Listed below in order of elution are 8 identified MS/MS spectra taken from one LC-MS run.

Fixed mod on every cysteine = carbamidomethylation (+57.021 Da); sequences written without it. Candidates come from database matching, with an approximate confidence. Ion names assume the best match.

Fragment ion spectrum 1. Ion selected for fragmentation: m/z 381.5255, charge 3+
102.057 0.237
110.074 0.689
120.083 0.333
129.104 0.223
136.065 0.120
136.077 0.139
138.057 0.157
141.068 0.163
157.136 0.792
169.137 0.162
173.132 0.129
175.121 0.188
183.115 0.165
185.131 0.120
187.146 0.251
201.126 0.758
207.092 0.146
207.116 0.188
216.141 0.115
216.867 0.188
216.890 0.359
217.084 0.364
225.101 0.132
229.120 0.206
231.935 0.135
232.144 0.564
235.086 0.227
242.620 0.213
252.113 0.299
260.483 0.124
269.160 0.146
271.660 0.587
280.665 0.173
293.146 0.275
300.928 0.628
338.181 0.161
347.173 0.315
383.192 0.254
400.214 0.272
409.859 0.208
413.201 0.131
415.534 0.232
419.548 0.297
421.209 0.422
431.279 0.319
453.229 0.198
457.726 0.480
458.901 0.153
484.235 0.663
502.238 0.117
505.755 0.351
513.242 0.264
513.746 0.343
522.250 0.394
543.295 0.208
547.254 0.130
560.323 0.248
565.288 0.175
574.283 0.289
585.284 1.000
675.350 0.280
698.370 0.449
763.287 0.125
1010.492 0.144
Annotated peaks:
ion	m/z
E immonium	102.057
H immonium	110.074
y1	175.121
a2	201.126
b2	229.120
y2	232.144
y4(2+)	242.620
y5(2+)	293.146
y3	347.173
y7(2+)	400.214
y8(2+)	457.726
y4	484.235
y9-18(2+)	513.242
y9(2+)	522.250
y5	585.284
y6	698.370
Peptide call: VEDTLTHDGR
Match probability: 0.99
Calculated monoisotopic mass: 1141.5364 Da
Share of listed intensity explained: 38%
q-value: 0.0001

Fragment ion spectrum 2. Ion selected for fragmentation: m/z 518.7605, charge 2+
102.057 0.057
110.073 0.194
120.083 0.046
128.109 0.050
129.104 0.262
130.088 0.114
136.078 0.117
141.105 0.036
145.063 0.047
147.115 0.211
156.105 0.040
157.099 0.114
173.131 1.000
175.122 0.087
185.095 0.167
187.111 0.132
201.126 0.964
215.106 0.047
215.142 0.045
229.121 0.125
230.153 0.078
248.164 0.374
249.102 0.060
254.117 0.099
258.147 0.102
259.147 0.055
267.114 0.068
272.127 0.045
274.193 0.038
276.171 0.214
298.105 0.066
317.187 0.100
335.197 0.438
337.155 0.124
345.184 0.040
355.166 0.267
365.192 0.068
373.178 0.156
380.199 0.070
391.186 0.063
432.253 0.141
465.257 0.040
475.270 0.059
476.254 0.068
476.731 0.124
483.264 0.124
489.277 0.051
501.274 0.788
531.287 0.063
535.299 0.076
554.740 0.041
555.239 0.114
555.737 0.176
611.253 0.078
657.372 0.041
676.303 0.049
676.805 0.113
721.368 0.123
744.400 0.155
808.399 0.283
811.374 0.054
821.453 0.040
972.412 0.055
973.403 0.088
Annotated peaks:
ion	m/z
E immonium	102.057
y1-18	129.104
y1-17	130.088
y1	147.115
a2	201.126
b2	229.121
internal ISG	258.147
a4	345.184
b4-18	355.166
y3	365.192
b4	373.178
y5	535.299
y7	721.368
y8-64	744.400
y8	808.399
Peptide call: DISGEAVM[Oxidation]AK
Match probability: 0.99
Calculated monoisotopic mass: 1035.4907 Da
Share of listed intensity explained: 32%
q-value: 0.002

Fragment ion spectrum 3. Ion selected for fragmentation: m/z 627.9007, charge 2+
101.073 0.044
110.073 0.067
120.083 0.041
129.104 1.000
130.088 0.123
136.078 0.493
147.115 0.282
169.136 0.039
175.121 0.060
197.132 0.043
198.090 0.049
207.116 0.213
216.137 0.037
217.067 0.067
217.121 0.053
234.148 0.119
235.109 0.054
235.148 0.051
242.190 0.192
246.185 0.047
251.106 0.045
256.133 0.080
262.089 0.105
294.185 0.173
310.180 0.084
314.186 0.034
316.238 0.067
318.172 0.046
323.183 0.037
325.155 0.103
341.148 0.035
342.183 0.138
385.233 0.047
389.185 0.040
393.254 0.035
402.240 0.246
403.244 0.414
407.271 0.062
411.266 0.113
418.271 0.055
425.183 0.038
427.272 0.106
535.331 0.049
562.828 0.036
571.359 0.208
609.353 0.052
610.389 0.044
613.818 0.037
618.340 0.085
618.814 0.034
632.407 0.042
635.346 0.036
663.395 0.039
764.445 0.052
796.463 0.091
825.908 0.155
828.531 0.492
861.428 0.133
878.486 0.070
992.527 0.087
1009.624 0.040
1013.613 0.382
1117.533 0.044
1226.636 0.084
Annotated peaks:
ion	m/z
Q immonium	101.073
y1-18	129.104
y1-17	130.088
y1	147.115
b2	242.190
y2	246.185
internal KGQ	314.186
internal PVTI	411.266
y4	418.271
b4	427.272
y11(2+)	571.359
y6	632.407
y8	828.531
b10	1009.624
y10	1013.613
Peptide call: LKGQPVTITAVK
Match probability: 0.99
Calculated monoisotopic mass: 1253.7707 Da
Share of listed intensity explained: 42%
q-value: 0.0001

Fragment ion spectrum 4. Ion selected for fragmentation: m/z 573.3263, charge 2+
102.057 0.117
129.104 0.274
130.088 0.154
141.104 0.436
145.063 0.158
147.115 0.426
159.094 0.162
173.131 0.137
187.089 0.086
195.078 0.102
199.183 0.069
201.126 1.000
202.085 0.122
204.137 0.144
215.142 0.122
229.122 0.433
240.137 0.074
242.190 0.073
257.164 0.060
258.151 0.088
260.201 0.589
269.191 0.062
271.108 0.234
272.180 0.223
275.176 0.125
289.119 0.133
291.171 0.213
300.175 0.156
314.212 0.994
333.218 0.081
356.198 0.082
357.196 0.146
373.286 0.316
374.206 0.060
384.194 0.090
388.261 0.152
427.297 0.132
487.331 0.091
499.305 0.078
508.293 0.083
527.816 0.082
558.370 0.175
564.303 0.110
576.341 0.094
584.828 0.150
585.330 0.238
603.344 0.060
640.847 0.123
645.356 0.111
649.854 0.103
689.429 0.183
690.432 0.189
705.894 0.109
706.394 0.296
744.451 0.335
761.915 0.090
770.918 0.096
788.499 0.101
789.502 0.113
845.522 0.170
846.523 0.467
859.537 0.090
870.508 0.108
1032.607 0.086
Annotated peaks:
ion	m/z
y1-18	129.104
y1-17	130.088
b2	145.063
y1	147.115
W immonium	159.094
b3	202.085
y2-18	257.164
y2-17	258.151
b4-18	271.108
y2	275.176
b4	289.119
internal WAV	357.196
b5-18	384.194
y3	388.261
y4	487.331
y5	558.370
y6	744.451
Peptide call: SGGSIWAVIQK
Match probability: 0.99
Calculated monoisotopic mass: 1144.6241 Da
Share of listed intensity explained: 24%
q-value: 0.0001

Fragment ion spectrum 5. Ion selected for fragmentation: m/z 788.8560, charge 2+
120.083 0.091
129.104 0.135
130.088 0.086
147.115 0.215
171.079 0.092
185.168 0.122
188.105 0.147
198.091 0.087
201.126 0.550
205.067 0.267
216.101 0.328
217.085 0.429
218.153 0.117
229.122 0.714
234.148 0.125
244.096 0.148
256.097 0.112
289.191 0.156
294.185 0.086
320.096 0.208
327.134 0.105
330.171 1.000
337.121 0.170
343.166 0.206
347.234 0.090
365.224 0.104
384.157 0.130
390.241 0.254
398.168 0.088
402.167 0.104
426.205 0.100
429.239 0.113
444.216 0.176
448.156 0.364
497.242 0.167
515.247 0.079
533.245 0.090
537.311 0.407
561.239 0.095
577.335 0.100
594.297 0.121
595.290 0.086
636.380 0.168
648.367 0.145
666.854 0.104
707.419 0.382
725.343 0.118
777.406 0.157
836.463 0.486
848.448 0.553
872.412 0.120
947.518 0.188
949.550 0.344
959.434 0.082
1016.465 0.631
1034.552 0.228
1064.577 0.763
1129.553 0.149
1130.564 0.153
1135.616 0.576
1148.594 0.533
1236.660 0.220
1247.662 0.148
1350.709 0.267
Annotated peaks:
ion	m/z
F immonium	120.083
y1-18	129.104
y1-17	130.088
y1	147.115
b2	205.067
b3-64	256.097
y2	294.185
b3	320.096
y3	365.224
b4-64	384.157
b4	448.156
b5-64	497.242
a5	533.245
b5	561.239
y5	594.297
y6	725.343
y7	872.412
y9	1016.465
y10	1129.553
y10 iso1	1130.564
Peptide call: M[Oxidation]GDQIGSFMNDAFK
Match probability: 0.99
Calculated monoisotopic mass: 1575.6698 Da
Share of listed intensity explained: 23%
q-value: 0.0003
Likely co-fragmented peptide: TDLVNSVAEATELSK/2 at m/z 788.92, with b2 217.085, y2 234.148, b3 330.171, y3 347.234, b4 429.239, y6 648.367, y7 777.406, y8 848.448, y9 947.518, y10 1034.552, y11 1148.594, y12 1247.662

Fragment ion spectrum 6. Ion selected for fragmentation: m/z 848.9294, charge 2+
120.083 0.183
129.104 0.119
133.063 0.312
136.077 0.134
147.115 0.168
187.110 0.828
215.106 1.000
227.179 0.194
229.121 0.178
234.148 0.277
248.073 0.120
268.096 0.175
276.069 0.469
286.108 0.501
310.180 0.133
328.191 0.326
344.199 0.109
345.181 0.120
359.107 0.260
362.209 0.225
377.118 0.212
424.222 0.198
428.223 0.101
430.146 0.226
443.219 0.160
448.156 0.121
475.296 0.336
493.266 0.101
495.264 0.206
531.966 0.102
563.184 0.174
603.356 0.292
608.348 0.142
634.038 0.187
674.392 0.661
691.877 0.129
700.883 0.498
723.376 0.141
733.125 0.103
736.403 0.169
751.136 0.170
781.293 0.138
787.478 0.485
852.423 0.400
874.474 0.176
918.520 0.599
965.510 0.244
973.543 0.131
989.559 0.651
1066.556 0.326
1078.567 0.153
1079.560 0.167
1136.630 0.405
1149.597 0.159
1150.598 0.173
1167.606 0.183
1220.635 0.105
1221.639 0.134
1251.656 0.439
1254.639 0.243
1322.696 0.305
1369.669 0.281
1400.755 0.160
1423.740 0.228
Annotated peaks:
ion	m/z
y1-18	129.104
Y immonium	136.077
y1	147.115
a2	187.110
b2	215.106
y2	310.180
b3	328.191
y3	424.222
b4	443.219
y4	495.264
y5	608.348
y6	723.376
y7	852.423
y8	965.510
y9	1066.556
y10-18	1149.597
y10-18 iso1	1150.598
y10	1167.606
y11	1254.639
y12	1369.669
Peptide call: DVLDSTTIEDLANYK
Match probability: 0.99
Calculated monoisotopic mass: 1695.8203 Da
Share of listed intensity explained: 34%
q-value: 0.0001
Likely co-fragmented peptide: DCTADFAMLAQLQSK/2 at m/z 849.91, with y2 234.148, b2 276.069, y3 362.209, b3 377.118, b4 448.156, y4 475.296, b5 563.184, y5 603.356, y6 674.392, b7 781.293, y7 787.478, y8 918.520, y9 989.559, y10 1136.630, y11 1251.656, y12 1322.696, y13 1423.740

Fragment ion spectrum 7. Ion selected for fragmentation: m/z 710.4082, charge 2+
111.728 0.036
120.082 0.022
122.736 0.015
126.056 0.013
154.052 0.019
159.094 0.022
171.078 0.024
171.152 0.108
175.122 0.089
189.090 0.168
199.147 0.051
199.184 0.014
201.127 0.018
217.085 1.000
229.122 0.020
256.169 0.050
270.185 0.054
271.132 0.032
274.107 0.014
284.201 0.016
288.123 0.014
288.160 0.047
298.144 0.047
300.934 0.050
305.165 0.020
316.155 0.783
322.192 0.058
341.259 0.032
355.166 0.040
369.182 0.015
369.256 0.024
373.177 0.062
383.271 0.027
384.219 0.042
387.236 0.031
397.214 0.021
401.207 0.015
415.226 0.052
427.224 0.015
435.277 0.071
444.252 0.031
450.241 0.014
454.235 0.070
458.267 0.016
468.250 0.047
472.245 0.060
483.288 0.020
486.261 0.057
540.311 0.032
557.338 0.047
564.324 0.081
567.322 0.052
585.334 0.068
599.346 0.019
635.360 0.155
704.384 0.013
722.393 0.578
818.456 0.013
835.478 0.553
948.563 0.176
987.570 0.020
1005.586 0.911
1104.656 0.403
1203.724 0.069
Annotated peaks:
ion	m/z
F immonium	120.082
internal VV-28	171.152
y1	175.122
a2	189.090
internal VV	199.147
internal LS	201.127
b2	217.085
internal EV	229.122
internal VVG	256.169
internal VGL	270.185
internal GLL	284.201
internal SAE	288.123
a3	288.160
b3-18	298.144
y2-17	305.165
b3	316.155
y2	322.192
internal VVGL	369.256
internal VGLL	383.271
b4-18	397.214
internal LSAE	401.207
b4	415.226
y3	435.277
a5	444.252
b5-18	454.235
b5	472.245
a6	557.338
y4	564.324
b6-18	567.322
b6	585.334
y5	635.360
y6-18	704.384
y6	722.393
y7-17	818.456
y7	835.478
y8	948.563
y9-18	987.570
y9	1005.586
y10	1104.656
y11	1203.724
Peptide call: SEVVGLLSAEIFR
Match probability: 0.99
Calculated monoisotopic mass: 1418.7769 Da
Share of listed intensity explained: 90%
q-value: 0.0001

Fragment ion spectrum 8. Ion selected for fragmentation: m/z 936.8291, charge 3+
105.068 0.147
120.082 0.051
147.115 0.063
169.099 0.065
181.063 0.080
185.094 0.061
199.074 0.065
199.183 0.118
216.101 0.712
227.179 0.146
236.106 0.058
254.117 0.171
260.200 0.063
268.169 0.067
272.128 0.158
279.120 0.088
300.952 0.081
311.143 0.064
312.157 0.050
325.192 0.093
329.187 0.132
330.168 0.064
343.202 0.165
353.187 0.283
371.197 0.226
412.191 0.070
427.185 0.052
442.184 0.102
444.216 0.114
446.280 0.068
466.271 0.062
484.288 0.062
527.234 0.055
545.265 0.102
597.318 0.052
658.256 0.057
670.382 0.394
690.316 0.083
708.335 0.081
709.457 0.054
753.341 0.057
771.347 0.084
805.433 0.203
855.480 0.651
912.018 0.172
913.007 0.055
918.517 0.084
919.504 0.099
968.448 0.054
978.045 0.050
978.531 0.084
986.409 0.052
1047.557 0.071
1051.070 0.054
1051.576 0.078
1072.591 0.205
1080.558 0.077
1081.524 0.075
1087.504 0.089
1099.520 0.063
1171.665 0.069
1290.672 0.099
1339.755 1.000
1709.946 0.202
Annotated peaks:
ion	m/z
F immonium	120.082
y1	147.115
internal PA	169.099
internal PS	185.094
b2-17	199.074
b2	216.101
internal PSS-18	254.117
y2	260.200
internal VPA	268.169
internal PSS	272.128
internal FM	279.120
internal YF	311.143
b3-17	312.157
b3	329.187
internal LDT	330.168
internal PSSV	371.197
internal TYF	412.191
b4-17	427.185
internal YFM	442.184
b4	444.216
b5	545.265
y13(2+)	670.382
b6-18	690.316
b6	708.335
y17(2+)	855.480
y18(2+)	912.018
y20(2+)	1051.070
y20(2+) iso1	1051.576
y10	1072.591
b9-18	1081.524
b9	1099.520
y11	1171.665
y13	1339.755
y17	1709.946
Peptide call: SQLDTYFMLPSSVPAVSFEHAGAILK
Match probability: 0.90
Calculated monoisotopic mass: 2807.4204 Da
Share of listed intensity explained: 67%
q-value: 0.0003
Likely co-fragmented peptide: ILINQGWELPFDGTIR/2 at m/z 936.52, with b2 227.179, y4 446.280, y7 805.433, y8 918.517, y9 1047.557, y11 1290.672

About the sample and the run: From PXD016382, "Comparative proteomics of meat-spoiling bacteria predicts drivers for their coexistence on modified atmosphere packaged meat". Recorded for this sample: material: bacterial cells; medium: meat simulation medium; time: exponential growth phase. enzyme=trypsin. Mass spectrometer Q Exactive HF-X, fragmentation HCD.